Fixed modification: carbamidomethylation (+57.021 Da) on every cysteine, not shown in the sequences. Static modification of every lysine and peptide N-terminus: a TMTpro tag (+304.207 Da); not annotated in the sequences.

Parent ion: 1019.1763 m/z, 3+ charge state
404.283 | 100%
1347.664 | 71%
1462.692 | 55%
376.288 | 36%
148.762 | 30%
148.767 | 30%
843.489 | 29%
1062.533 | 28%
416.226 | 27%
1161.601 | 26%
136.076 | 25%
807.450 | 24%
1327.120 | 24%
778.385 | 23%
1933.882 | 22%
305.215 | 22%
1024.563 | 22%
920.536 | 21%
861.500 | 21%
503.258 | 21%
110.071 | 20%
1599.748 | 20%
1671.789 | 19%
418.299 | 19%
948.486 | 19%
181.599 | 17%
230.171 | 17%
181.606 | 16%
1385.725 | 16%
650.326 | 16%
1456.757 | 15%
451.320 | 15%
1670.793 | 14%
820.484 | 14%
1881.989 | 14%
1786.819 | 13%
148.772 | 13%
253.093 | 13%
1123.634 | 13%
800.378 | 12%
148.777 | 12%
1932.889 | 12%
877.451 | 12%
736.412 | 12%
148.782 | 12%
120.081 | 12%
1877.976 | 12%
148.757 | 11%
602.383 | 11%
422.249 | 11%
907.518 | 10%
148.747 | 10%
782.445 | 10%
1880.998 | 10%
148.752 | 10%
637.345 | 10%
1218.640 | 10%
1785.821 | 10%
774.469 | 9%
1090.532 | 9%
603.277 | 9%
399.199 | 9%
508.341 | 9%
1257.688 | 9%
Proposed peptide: VPTTASYVFDAHDGEVNAVQFSPGSR, 0.99
Mods: only the fixed ones; Molecular formula: C129[13C]7H204N34[15N]2O44; Matched intensity: 65%; Backbone bonds with an ion: 19 of 25; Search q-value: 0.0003; Source protein: Autophagy-related protein 16-1 (Atg16l1, Q8C0J2); Protein positions: 310-335; Species: Mus musculus; Order not fixed by the main ion series: P2-T3, T4-A5, G14-E15, P23-R26
Peak labels: 110.071 -> immonium H, 120.081 -> immonium F, 136.076 -> immonium Y, 253.093 -> int HD, 305.215 -> intact tag, 376.288 -> a1, 399.199 -> y4-NH3, 404.283 -> b1, 416.226 -> y4, 503.258 -> y5, 602.383 -> b3, 650.326 -> y6, 774.469 -> b5, 778.385 -> y7, 800.378 -> y15++, 843.489 -> b6-H2O, 861.500 -> b6, 877.451 -> y8, 948.486 -> y9, 1024.563 -> b7, 1062.533 -> y10, 1123.634 -> b8, 1161.601 -> y11, 1347.664 -> y13, 1385.725 -> b10, 1456.757 -> b11, 1462.692 -> y14, 1599.748 -> y15, 1670.793 -> y16, 1671.789 -> y16 13C, 1785.821 -> y17, 1786.819 -> y17 13C, 1932.889 -> y18, 1933.882 -> y18 13C

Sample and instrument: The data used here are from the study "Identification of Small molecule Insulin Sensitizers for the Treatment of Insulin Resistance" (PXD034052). Organism of origin: Mus musculus. Proteins were proteolysed with trypsin. MS2 spectra: HCD, acquired on Orbitrap Eclipse.